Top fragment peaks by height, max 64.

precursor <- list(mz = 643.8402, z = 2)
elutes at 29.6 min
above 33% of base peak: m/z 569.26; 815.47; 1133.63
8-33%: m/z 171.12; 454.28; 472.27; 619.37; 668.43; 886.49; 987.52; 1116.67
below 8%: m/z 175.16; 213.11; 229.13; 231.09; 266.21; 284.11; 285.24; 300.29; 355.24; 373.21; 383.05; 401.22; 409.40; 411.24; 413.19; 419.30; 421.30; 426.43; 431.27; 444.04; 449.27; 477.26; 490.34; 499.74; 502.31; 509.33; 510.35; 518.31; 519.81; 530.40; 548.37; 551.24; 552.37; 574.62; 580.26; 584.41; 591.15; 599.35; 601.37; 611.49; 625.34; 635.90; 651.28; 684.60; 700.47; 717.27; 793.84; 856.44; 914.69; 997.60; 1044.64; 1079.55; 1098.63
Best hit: AVETAFVPPAER
Reliability: 99%
PTMs: none
Elemental formula: C58H91N15O18
Monoisotopic mass: 1285.6667 Da
Precursor error: -0.6 ppm
Matched intensity: 69%
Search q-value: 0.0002
Labelled peaks: y1 = 175.16; y5 = 569.26; y6 = 668.43; y7 = 815.47; y8 = 886.49; y9 = 987.52; y10 = 1116.67; b2 = 171.12; b3 = 300.29; b4 = 401.22; b6 = 619.37; y5-NH3 = 552.37; y6-NH3 = 651.28; y10-H2O = 1098.63; b6-H2O = 601.37; b5-H2O or y4-H2O = 454.28; b5 or y4 = 472.27

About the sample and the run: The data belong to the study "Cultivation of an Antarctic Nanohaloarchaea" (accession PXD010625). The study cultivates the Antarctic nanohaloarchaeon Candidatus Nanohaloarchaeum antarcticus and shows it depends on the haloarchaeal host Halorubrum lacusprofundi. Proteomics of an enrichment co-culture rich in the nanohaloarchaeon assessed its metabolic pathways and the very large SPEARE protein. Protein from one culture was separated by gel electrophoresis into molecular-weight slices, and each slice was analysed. Enzymatic digestion was performed using trypsin. The measurements were made on Orbitrap Fusion Lumos. MS2 resolution: low (0.5 m/z tolerance).